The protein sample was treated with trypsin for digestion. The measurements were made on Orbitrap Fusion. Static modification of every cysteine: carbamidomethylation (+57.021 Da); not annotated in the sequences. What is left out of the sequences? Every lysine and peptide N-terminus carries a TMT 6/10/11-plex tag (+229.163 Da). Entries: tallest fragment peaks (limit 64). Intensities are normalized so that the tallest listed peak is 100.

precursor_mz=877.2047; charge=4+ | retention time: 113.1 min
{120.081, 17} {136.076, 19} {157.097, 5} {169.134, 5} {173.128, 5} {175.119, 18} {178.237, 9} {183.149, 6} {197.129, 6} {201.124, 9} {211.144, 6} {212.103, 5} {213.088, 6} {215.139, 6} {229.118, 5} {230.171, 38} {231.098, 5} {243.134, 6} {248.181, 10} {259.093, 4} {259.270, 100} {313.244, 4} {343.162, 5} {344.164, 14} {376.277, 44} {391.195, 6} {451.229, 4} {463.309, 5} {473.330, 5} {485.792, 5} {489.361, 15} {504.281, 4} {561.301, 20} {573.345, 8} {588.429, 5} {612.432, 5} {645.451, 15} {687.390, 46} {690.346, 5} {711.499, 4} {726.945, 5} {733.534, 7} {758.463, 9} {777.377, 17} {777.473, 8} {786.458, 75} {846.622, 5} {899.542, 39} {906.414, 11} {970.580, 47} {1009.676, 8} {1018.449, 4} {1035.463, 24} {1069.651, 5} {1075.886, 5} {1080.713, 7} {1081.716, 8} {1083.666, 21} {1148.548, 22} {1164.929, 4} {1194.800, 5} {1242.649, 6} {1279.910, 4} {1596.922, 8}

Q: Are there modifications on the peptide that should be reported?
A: Yes. The peptide carries the following: oxidation on M14.

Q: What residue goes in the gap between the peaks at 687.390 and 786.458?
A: Difference 99.068, in line with valine (V) (residue mass 99.068).

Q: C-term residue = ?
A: R = arginine.

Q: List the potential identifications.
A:
  TLENVLAIYNNPVM[+15.9949]VVGDAVIEESEGITDR	99%

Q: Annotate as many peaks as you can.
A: 136.076 [imm. Y], 157.097 [internal VG], 169.134 [internal PV-CO], 175.119 [y1], 197.129 [internal PV], 212.103 [internal NP], 215.139 [internal IT], 230.171 [cleaved tag], 231.098 [internal EE-CO], 243.134 [internal LE], 259.093 [internal EE], 343.162 [internal ENV], 344.164 [internal PVM[+15.9949]], 391.195 [y3], 504.281 [y4], 561.301 [y5], 573.345 [b3], 687.390 [b4], 690.346 [y6], 758.463 [a5], 777.377 [y7], 786.458 [b5], 899.542 [b6], 906.414 [y8], 970.580 [b7], 1035.463 [y9], 1083.666 [b8], 1148.548 [y10]

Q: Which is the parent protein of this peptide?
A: Uncharacterized protein YxbC (yxbC, P46327), residues 51 to 80.

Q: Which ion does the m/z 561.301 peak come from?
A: At m/z 561.301: y5, corresponding to the last 5 residues (GITDR), charge 1+.

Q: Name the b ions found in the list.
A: b3, b4, b5, b6, b7 and b8.